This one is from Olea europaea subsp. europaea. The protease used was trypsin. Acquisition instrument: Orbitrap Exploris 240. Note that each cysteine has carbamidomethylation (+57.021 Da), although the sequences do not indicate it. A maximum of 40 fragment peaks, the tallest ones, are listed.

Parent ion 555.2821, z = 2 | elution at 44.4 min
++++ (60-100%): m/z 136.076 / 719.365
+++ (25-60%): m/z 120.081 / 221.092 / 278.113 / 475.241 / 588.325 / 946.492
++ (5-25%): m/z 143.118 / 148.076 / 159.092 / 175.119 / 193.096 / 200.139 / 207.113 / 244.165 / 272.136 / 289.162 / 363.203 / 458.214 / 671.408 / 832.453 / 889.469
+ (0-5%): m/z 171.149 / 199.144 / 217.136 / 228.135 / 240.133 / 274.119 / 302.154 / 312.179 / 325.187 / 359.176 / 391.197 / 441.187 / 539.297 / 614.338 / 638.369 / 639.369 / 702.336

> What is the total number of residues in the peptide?
9 amino acid residues.

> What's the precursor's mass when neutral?
Applying (m/z − 1.00728) × 2 yields 1108.550 Da.

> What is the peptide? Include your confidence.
{"YGGIMIWNR": 0.99}

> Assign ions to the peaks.
y1 175.119; y2 289.162; y3 475.241; y4 588.325; y5 719.365; y6 832.453; y7 889.469; y8 946.492; b2 221.092; b3 278.113; b4 391.197; y2-NH3 272.136; y3-NH3 458.214; y5-NH3 702.336; a2 193.096; a4 363.203; GGI internal 228.135; GIM internal 302.154; GGIM internal 359.176; immonium Y 136.076; immonium W 159.092

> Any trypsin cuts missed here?
It has none.

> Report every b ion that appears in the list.
b2, b3 and b4.

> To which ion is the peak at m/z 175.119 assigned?
The peak at m/z 175.119 comes from y1, that is, the last residue (R), charge 1+.